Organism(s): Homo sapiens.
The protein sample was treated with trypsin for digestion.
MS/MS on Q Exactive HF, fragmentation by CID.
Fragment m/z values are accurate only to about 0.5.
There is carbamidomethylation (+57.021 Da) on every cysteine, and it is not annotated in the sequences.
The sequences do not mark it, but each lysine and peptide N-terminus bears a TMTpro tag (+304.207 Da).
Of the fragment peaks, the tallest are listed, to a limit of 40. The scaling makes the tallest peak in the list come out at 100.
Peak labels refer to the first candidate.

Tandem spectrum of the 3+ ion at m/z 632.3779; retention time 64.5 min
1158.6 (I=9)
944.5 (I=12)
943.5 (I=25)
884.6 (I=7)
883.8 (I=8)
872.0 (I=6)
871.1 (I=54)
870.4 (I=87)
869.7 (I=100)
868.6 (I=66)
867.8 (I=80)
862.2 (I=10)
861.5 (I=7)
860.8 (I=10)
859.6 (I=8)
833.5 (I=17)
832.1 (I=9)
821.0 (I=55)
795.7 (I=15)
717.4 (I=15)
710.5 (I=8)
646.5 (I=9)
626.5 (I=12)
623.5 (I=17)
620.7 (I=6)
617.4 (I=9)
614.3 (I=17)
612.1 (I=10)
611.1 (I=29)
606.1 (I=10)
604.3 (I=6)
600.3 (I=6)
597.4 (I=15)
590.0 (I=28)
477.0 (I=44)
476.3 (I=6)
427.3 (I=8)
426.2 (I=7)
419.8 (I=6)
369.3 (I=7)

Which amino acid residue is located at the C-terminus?
Arginine [R].

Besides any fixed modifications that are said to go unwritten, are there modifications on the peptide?
None to report.

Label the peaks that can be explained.
y4 476.3 | y5 604.3 | y6 717.4 | y8 943.5 | y10 1158.6 | b1(2+) 369.3 | b2(2+) 419.8 | b3(2+) 477.0 | b5(2+) 590.0 | b6(2+) 646.5 | b7(2+) 710.5 | b10(2+) 861.5 | b9-18(2+) 795.7 | parent-18(3+) 626.5 | y8 isotope 944.5

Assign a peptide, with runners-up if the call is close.
KTNPEIQSTLR, firm, 99%

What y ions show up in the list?
y4, y5, y6, y8 and y10.

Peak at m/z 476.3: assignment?
The peak at m/z 476.3 is y4: the last 4 residues (STLR), charge 1+.

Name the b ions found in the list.
b1, b2, b3, b5, b6, b7 and b10.

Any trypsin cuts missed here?
It contains 1, located after K1.